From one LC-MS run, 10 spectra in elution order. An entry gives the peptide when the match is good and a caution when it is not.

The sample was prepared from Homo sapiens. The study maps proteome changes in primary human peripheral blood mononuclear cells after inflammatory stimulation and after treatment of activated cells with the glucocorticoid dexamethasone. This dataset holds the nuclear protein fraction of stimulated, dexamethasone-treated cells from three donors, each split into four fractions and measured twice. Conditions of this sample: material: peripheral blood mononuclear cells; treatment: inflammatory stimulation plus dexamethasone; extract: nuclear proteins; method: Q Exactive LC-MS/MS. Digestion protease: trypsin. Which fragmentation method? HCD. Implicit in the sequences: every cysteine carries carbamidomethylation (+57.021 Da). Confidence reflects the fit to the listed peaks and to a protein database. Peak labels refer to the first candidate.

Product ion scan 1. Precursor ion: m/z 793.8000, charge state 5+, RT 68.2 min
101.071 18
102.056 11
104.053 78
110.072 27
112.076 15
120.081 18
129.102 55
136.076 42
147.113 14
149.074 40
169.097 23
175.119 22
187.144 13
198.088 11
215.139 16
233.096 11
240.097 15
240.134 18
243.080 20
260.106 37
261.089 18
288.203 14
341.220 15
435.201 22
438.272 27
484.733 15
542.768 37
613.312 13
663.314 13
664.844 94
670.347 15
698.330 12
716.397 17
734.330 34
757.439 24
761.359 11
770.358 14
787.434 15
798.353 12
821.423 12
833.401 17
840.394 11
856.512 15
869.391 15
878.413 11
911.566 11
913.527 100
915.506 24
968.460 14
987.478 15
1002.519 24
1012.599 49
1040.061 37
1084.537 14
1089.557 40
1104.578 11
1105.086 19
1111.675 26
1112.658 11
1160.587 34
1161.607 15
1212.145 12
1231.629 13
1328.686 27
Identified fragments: 147.113 y1 +K, 341.220 y3 +PP, 438.272 y4 +P, 757.439 y6 +YR, 856.512 y7 +V, 913.527 y8 +G, 1012.599 y9 +V, 1111.675 y10 +V, 1040.061 y18(2+), 1104.578 y19(2+) +E, 129.102 y1-18, 798.353 int(PYERDH), 101.071 imm. Q, 102.056 imm. E, 104.053 imm. M, 110.072 imm. H, 136.076 imm. Y, 1105.086 y19(2+) isotope
Matches: {"(ac)-MQQENM(ox)KPQEQLTLEPYERDHAVVVGVYRPPPK": "weak", "(ac)-M(ox)QQENMKPQEQLTLEPYERDHAVVVGVYRPPPK": "very weak"}
Species: Homo sapiens

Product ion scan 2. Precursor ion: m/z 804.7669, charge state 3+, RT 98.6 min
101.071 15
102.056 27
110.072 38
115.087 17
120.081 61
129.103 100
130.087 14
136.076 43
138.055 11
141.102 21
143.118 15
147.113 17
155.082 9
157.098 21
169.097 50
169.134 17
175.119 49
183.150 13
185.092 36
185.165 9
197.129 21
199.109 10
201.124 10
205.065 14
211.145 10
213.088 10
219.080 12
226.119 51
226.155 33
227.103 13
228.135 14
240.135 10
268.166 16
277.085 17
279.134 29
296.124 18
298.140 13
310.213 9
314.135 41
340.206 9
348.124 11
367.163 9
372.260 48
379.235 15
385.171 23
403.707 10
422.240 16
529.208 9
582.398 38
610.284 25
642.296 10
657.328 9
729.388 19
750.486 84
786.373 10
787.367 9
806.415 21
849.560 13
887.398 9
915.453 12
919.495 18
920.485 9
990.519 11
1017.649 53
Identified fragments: 147.113 y1 +K, 372.260 y3 +PK, 582.398 y5 +PL, 750.486 y7 +PA, 849.560 y8 +V, 1017.649 y10 +PA, 185.092 b2 +SP, 314.135 b3 +E, 385.171 b4 +A, 610.284 b6 +PQ, 806.415 b8 +PV, 919.495 b9 +I, 990.519 b10 +A, 129.103 y1-18, 130.087 y1-17, 296.124 b3-18, 367.163 b4-18, 157.098 a2, 268.166 int(PAV), 298.140 int(PEA), 310.213 int(PVI), 348.124 int(AM(ox)E), 379.235 int(PAPL), 422.240 int(PQPV), 657.328 int(PVIAM(ox)E), 101.071 imm. Q, 102.056 imm. E
Matches: {"SPEAPQPVIAM(ox)EEPAVPAPLPKK": "very strong"}
Mods: oxidation on M11; Molecular formula: C109H178N26O33S; Backbone bonds with an ion: 13 of 22; Species: Homo sapiens; Residues whose order the peaks leave open: S1-P2, P5-Q6, P7-V8, M11-E13, P14-A15, P17-A18, P19-L20, P21-K22

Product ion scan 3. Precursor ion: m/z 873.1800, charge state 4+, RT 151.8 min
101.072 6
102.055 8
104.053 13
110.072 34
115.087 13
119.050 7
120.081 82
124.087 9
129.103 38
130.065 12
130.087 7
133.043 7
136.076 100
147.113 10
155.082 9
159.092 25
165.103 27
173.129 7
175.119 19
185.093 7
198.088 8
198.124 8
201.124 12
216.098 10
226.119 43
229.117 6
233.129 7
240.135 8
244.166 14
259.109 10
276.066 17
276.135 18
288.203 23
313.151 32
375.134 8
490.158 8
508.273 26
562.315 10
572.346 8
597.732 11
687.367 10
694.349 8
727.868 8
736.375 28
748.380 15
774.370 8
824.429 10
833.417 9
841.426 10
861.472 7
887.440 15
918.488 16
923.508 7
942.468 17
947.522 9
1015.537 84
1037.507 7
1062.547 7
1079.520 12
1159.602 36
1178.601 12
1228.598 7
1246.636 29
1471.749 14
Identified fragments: 147.113 y1 +K, 562.315 y4 +RMQ, 748.380 y6 +AD, 918.488 y8 +GI, 1015.537 y9 +P, 508.273 y9(2+), 1178.601 y10 +Y, 276.066 b2 +CD, 375.134 b3 +V, 490.158 b4 +D, 887.440 b7 +IRK, 129.103 y1-18, 130.087 y1-17, 774.370 b13-17(2+), 133.043 a1, 198.088 int(GGT-18), 216.098 int(GGT), 101.072 imm. Q, 104.053 imm. M, 136.076 imm. Y
Matches: {"CDVDIRKDLYANTVLSGGTTMYPGIADRMQK with an M+1 precursor": "strong"}
Mods: only the fixed ones; Molecular formula: C148H242N42O49S3; Backbone bonds with an ion: 10 of 30; Residues whose order the peaks leave open: C1-D2, I5-K7, D8-M21, G24-I25, A26-D27, R28-Q30

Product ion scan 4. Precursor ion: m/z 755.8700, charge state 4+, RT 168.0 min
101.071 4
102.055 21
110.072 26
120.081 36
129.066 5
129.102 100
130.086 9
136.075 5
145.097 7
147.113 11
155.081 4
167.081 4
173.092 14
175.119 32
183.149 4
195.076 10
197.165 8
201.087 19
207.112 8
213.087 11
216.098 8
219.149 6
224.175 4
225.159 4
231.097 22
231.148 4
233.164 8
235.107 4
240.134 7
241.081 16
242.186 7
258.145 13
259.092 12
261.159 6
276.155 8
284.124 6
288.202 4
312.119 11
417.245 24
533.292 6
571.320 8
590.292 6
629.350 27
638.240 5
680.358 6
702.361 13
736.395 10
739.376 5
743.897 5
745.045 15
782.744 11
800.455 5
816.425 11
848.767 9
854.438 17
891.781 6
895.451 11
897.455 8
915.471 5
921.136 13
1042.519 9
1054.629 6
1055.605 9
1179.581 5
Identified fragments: 175.119 y1 +R, 417.245 y3 +LE, 629.350 y11(2+), 736.395 y13(2+) +VD, 702.361 y18(3+), 745.045 y19(3+) +Q, 782.744 y20(3+) +L, 816.425 y21(3+) +T, 259.092 b2 +EE, 241.081 b2-18, 312.119 b3-18, 102.055 a1, 231.097 a2, 101.071 imm. Q, 120.081 imm. F
Matches: {"EEAEN(deam)TLQSFRQDVDNASLARLDLER": "weak", "EEAENTLQ(deam)SFRQDVDNASLARLDLER": "very weak", "EEAENTLQSFRQ(deam)DVDNASLARLDLER": "very weak"}
Species: Homo sapiens

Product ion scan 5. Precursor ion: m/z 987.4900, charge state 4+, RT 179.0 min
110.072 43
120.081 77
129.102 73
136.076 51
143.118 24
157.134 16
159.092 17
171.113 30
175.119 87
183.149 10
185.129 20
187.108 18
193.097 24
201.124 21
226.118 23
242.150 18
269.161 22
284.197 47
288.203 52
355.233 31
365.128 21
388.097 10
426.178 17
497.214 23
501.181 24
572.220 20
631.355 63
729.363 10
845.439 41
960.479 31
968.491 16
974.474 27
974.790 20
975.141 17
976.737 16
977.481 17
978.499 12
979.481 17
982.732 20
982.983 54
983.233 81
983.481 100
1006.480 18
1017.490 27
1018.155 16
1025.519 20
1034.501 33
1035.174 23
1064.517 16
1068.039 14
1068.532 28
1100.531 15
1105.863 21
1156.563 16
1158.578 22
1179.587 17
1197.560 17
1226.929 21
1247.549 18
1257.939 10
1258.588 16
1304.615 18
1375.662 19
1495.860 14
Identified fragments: 175.119 y1 +R, 631.355 y6, 845.439 y8 +VD, 960.479 y9 +D, 1068.039 y19(2+), 974.474 y25(3+), 1017.490 y26(3+) +E, 729.363 y7-17, 982.983 precursor-18(4+), 983.233 precursor-17(4+), 120.081 imm. F, 983.481 precursor-17(4+) isotope, 1068.532 y19(2+) isotope
Matches: {"LREKLQEEMLQREEAENTLQSFRQDVDNASLAR": "weak"}

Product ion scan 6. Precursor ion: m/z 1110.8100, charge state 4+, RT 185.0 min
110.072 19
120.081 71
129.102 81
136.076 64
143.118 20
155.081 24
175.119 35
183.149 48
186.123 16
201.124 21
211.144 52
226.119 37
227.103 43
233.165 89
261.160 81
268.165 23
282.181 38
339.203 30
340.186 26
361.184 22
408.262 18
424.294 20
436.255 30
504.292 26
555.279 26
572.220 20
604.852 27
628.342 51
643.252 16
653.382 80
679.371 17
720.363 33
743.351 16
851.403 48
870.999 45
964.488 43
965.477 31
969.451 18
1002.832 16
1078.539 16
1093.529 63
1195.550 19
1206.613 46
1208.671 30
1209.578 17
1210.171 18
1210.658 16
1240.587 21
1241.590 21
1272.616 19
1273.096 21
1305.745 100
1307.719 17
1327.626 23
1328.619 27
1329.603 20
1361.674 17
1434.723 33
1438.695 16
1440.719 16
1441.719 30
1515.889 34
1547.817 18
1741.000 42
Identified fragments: 504.292 y5, 720.363 y7 +TD, 851.403 y8 +M, 964.488 y9 +I, 1093.529 y10 +E, 1206.613 y11 +I, 1434.723 y13 +EV, 1547.817 y14 +I, 261.160 b2 +IF, 1272.616 b21(2+), 1078.539 b27(3+), 129.102 y1-18, 186.123 y2-18, 1438.695 b13-17, 233.165 a2, 110.072 imm. H, 120.081 imm. F, 136.076 imm. Y
Matches: {"IFVGGIKEDTEEHHLRDYFEQYGKIEVIEIMTDRGSGK with an M+1 precursor": "strong"}
Mods: none; Molecular formula: C197H304N52O63S; Backbone bonds with an ion: 10 of 37; Residues whose order the peaks leave open: I1-F2, V3-Q21, Y22-K24, E26-V27, T32-D33, R34-K38

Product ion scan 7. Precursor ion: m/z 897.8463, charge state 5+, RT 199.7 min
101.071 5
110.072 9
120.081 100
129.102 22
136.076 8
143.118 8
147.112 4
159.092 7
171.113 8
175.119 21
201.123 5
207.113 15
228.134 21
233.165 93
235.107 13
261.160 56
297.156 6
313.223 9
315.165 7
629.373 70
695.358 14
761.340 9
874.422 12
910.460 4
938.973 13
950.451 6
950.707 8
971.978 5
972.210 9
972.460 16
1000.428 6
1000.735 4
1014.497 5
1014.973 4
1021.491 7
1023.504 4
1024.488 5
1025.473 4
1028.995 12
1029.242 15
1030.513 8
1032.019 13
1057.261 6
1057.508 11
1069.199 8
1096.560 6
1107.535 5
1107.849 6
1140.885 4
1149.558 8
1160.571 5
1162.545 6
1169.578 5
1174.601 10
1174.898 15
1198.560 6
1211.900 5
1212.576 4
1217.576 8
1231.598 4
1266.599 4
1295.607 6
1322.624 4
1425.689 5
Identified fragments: 175.119 y1 +R, 629.373 y5, 695.358 y11(2+), 910.460 y15(2+), 938.973 y16(2+) +G, 1032.019 y17(2+) +W, 1160.571 y19(2+) +EK, 1030.513 y25(3+), 1140.885 y28(3+) +TDD, 1217.576 y30(3+) +ET, 1266.599 y31(3+) +F, 1295.607 y32(3+) +S, 261.160 b2 +LF, 1023.504 y17-17(2+), 233.165 a2, 143.118 int(IG-28), 171.113 int(IG), 201.123 int(LS), 207.113 int(SF-28), 228.134 int(IGG), 235.107 int(SF), 315.165 int(GGLS), 101.071 imm. Q, 110.072 imm. H, 120.081 imm. F, 159.092 imm. W
Matches: {"LFIGGLSFETTDDSLREHFEKWGTLTDCVVMRDPQTKR": "strong"}
Mods: only the fixed ones; Molecular formula: C197H306N54O62S2; Backbone bonds with an ion: 13 of 37; Species: Homo sapiens; Residues whose order the peaks leave open: L1-F2, I3-L6, E9-T10, T11-D13, S14-F19, E20-K21, T24-D27, C28-D33, P34-K37

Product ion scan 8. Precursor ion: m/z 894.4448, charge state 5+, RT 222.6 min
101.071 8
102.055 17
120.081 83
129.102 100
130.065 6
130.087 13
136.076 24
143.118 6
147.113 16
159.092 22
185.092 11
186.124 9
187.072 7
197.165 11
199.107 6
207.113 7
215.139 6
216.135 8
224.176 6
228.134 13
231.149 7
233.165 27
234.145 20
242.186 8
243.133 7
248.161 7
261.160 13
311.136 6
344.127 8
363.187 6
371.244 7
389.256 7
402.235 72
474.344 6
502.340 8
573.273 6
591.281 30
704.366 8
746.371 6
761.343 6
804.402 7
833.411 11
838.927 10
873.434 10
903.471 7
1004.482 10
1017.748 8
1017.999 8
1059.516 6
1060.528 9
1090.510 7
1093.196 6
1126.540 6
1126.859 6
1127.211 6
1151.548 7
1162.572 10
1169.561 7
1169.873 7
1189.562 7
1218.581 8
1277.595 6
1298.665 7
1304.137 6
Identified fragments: 147.113 y1 +K, 234.145 y2 +S, 402.235 y4 +PA, 804.402 y7 +MRD, 903.471 y8 +V, 1162.572 y10 +CV, 1277.595 y11 +D, 746.371 y13(2+) +LT, 838.927 y15(2+) +GK, 1060.528 y18(2+) +EQW, 242.186 b2 +KL, 389.256 b3 +F, 502.340 b4 +I, 129.102 y1-18, 130.087 y1-17, 216.135 y2-18, 573.273 y10-17(2+), 224.176 b2-18, 371.244 b3-18, 186.124 b3-18(2+), 474.344 a4, 215.139 int(LT), 228.134 int(IGG), 233.165 int(LF-28), 261.160 int(LF), 101.071 imm. Q, 102.055 imm. E, 120.081 imm. F, 136.076 imm. Y, 159.092 imm. W
Matches: {"KLFIGGLSFETTEESLRNYYEQWGKLTDCVVMRDPASK": "strong"}
Mods: only the fixed ones; Molecular formula: C199H307N51O62S2; Backbone bonds with an ion: 13 of 37; Species: Homo sapiens; Residues whose order the peaks leave open: K1-L2, G5-Y20, E21-W23, G24-K25, L26-T27, C29-V30, M32-D34, P35-A36

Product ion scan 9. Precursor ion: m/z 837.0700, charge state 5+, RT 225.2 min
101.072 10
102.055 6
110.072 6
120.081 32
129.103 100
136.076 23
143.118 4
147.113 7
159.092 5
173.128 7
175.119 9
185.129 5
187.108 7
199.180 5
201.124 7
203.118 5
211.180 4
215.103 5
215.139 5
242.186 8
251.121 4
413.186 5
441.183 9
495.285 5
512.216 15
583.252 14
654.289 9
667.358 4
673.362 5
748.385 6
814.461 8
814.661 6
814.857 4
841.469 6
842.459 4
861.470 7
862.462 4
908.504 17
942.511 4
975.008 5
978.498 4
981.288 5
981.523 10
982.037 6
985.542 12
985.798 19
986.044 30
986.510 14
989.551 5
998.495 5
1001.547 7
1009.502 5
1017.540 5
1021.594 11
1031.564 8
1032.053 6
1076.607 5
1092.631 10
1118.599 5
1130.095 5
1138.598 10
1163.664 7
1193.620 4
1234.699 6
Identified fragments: 147.113 y1 +K, 748.385 y6, 861.470 y7 +I, 989.551 y8 +K, 495.285 y8(2+), 1118.599 y9 +E, 673.362 y11(2+) +NL, 1001.547 y17(2+), 242.186 b2 +LK, 841.469 b15(2+), 1021.594 b27(3+), 129.103 y1-18, 842.459 y14-17(2+), 101.072 imm. Q, 102.055 imm. E
Matches: {"LKGDDLQAIKQELTQIKQKVDSLLENLEKIEKEQSK with an M+1 precursor": "strong"}
Mods: none; Molecular formula: C182H315N49O62; Backbone bonds with an ion: 9 of 35; Residues whose order the peaks leave open: L1-K2, G3-Q15, I16-K19, V20-E25, N26-L27, E31-S35

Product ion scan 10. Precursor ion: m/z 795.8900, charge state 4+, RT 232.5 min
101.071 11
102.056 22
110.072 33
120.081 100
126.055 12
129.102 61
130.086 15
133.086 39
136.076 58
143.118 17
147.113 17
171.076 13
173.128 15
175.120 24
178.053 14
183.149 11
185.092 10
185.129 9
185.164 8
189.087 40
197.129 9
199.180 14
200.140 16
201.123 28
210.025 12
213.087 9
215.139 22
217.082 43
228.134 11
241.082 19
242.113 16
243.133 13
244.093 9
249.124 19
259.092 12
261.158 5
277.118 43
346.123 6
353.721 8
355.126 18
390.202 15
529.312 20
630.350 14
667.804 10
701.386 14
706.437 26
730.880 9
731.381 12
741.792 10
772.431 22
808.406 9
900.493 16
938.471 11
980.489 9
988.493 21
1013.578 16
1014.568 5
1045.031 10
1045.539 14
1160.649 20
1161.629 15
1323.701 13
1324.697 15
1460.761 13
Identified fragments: 175.120 y1 +R, 529.312 y4 +PKE, 630.350 y5 +T, 701.386 y6 +A, 772.431 y7 +A, 900.493 y8 +Q, 1013.578 y9 +L, 1160.649 y10 +F, 1323.701 y11 +Y, 1460.761 y12 +H, 730.880 y12(2+), 988.493 y17(2+), 1045.031 y18(2+) +I, 217.082 b2 +SE, 346.123 b3 +E, 189.087 a2, 197.129 int(IT-18), 215.139 int(IT), 241.082 int(EE-18), 243.133 int(EI), 249.124 int(FE-28), 259.092 int(EE), 261.158 int(LF), 277.118 int(FE), 390.202 int(LFE), 101.071 imm. Q, 102.056 imm. E, 110.072 imm. H, 120.081 imm. F, 136.076 imm. Y, 731.381 y12(2+) isotope, 1045.539 y18(2+) isotope, 1324.697 y11 isotope
Matches: {"SEEEN(deam)LFEIITADEVHYFLQAATPKER": "strong"}
Mods: deamidation on N5; Molecular formula: C142H214N34O49; Backbone bonds with an ion: 14 of 26; Species: Homo sapiens; Residues whose order the peaks leave open: S1-E2, E4-I9, T11-V15, P24-E26